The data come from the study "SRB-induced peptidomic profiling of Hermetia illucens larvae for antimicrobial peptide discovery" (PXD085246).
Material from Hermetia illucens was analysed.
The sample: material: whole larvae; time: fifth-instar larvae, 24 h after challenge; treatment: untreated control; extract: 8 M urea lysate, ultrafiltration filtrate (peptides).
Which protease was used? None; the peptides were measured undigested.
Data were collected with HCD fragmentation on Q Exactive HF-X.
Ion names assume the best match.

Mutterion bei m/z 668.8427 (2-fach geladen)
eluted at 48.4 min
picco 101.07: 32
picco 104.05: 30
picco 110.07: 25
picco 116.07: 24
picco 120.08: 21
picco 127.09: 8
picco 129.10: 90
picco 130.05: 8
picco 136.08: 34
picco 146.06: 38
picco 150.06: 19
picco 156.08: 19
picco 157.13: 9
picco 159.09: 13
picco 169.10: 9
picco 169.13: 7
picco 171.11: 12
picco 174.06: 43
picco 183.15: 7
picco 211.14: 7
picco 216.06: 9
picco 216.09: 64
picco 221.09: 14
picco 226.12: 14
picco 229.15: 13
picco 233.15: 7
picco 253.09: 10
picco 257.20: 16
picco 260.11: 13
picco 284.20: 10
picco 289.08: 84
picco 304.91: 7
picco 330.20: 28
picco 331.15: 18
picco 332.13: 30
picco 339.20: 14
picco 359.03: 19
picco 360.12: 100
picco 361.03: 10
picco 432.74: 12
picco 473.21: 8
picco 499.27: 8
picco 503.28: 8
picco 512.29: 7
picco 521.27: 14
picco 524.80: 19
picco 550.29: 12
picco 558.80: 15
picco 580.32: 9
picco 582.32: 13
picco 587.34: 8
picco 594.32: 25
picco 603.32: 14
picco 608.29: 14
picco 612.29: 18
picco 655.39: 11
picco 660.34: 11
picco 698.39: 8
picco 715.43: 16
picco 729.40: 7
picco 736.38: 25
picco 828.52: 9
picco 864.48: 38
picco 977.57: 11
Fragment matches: 150.06 (y1 +M) | 221.09 (y2 +A) | 608.29 (y5 +KMQ) | 736.38 (y6 +K) | 864.48 (y7 +K) | 432.74 (y7++) | 977.57 (y8 +I) | 524.80 (y9++ +A) | 582.32 (y10++ +D) | 174.06 (b1 +[Acetyl]-M) | 289.08 (b2 +D) | 360.12 (b3 +A) | 473.21 (b4 +I) | 729.40 (b6 +KK) | 558.80 (b9++ +KMQ) | 594.32 (b10++ +A) | 331.15 (y3-H2O) | 550.29 (b9-NH3++) | 146.06 (a1) | 332.13 (a3) | 660.34 (precursor-NH3++) | 257.20 (internal KK) | 260.11 (internal MQ) | 101.07 (imm(Q)) | 104.05 (imm(M))
Leading candidate: [Acetyl]-MDAIKKKMQAM
Certainty: 99%
Mods: acetylation on the N-terminus | Elemental formula: C56H101N15O16S3 | Monoisotopic mass: 1335.6713 Da | Error: -0.3 ppm | Matched intensity: 51% | Backbone bonds with an ion: 8 of 10 | From protein: Tropomyosin (HERILL_LOCUS14677, A0A7R8V3V7) | Residues whose order the peaks leave open: K7-Q9